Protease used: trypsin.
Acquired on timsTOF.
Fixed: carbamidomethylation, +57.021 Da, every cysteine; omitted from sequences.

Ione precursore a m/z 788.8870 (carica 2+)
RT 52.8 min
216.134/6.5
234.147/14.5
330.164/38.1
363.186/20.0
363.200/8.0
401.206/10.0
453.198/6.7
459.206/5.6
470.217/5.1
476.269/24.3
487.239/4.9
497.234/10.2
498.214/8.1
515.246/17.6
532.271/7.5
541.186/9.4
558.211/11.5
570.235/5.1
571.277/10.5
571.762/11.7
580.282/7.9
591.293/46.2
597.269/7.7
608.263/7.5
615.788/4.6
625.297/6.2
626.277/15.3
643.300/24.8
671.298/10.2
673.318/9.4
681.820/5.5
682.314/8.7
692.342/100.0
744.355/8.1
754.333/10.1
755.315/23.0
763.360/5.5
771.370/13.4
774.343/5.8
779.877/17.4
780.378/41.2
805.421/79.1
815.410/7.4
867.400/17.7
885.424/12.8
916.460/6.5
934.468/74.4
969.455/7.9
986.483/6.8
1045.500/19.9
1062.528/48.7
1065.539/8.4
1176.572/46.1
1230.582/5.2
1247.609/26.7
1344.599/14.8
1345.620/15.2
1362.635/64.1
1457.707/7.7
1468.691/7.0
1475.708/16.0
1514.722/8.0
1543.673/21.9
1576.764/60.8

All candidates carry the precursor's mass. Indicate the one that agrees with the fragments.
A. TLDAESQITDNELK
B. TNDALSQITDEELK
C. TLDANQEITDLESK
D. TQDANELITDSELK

Select C (TLDANQEITDLESK). For the b and y ions, the match counts are 7 for A, 3 for B, 19 for C and 7 for D.

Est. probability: 0.99
Matched peaks:
216.134: y2-H2O
234.147: y2
330.164: b3
363.186: y3
401.206: b4
459.206: internal-EITD
476.269: y4
497.234: b5-H2O
498.214: b5-NH3
515.246: b5
580.282: y10-NH3++
591.293: y5
615.788: y11-NH3++
625.297: b6-H2O
626.277: b6-NH3
643.300: b6
673.318: y12-NH3++
681.820: y12++
692.342: y6
754.333: b7-H2O
755.315: b7-NH3
779.877: precursor-H2O++
780.378: precursor-NH3++
805.421: y7
885.424: b8
916.460: y8-H2O
934.468: y8
969.455: b9-NH3
986.483: b9
1045.500: y9-NH3
1062.528: y9
1176.572: y10
1230.582: y11-NH3
1247.609: y11
1345.620: y12-NH3
1362.635: y12
1457.707: y13-H2O
1475.708: y13
1576.764: precursor